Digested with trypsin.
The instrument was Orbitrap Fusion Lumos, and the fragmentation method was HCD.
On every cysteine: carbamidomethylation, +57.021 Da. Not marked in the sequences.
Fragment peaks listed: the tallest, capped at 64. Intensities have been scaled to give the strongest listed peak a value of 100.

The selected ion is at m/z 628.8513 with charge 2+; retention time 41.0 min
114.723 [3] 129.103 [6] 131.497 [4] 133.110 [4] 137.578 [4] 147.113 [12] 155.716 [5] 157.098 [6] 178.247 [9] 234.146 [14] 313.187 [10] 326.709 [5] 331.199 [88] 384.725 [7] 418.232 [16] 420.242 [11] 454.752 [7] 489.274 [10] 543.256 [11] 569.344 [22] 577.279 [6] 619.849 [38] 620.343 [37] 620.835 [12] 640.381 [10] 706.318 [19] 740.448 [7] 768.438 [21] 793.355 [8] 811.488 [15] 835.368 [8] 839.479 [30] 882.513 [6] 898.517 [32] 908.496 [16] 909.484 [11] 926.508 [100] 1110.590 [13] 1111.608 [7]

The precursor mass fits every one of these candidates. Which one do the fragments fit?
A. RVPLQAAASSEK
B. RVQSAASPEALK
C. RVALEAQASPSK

The answer is C, RVALEAQASPSK.

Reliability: 99%
Fragment ions:
147.113: y1+
234.146: y2+
331.199: y3+
418.232: y4+
489.274: y5+
569.344: b5+
640.381: b6+
768.438: b7+
384.725: b7++
839.479: b8+
420.242: b8++
926.508: b9+
1110.590: b11+
129.103: y1-H2O+
313.187: y3-H2O+
908.496: b9-H2O+
909.484: b9-NH3+
454.752: b9-H2O++
740.448: a7+
811.488: a8+
898.517: a9+
619.849: parent-H2O++
620.343: parent-NH3++